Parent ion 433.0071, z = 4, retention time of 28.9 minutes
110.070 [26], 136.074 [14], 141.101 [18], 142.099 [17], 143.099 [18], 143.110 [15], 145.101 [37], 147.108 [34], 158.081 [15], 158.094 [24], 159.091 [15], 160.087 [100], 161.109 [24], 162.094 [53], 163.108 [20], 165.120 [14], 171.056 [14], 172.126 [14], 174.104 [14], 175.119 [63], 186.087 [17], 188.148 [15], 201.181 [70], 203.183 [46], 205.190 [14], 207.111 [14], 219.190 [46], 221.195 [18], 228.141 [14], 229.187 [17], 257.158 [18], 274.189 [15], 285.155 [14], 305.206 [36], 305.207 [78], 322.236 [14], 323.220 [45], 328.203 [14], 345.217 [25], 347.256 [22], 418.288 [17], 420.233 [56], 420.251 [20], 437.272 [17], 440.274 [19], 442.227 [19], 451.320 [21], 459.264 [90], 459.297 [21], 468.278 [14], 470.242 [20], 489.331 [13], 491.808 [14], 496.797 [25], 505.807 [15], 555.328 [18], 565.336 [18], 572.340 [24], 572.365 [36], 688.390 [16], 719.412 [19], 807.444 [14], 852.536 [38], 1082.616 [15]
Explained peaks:
158.094,y1-NH3
175.119,y1
257.158,y2-NH3
274.189,y2
285.155,internal NAV
328.203,y3-NH3
420.233,b1
437.272,y9+++
459.264,y4
496.797,b4-H2O++
505.807,b4++
555.328,y5-NH3
572.340,y5
719.412,y6
852.536,b2
Matches:
  [iTRAQ8plex]-DK[iTRAQ8plex]ASFLNAVR - 99%
Elemental formula: C63[13C]14H129N21[15N]2O21
Calculated monoisotopic mass: 1728.0144 Da
Error: -8.7 ppm
Backbone bonds with an ion: 7 of 9
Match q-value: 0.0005
Protein match: Evolutionarily conserved signaling intermediate in Toll pathway, mitochondrial (Ecsit, Q9QZH6)
Residues: 85-94
Organism: Mus musculus
Neutral mass: 1727.999 Da
Residues whose order the peaks leave open: A3-S4, N7-A8

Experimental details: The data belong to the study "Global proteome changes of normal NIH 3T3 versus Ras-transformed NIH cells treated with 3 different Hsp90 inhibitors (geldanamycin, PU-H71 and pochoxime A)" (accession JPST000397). The biological source of the sample is Mus musculus. Sample details: material: cultured fibroblast cells; time: 24 h treatment; medium: DMEM with 10% fetal bovine serum; mixed in run: normal NIH-3T3 and Ras-transformed NIH-3T3 cells treated with vehicle (DMSO), geldanamycin, PU-H71 or pochoxime A. Protease for the digest: trypsin. Spectra were acquired on TripleTOF 5600.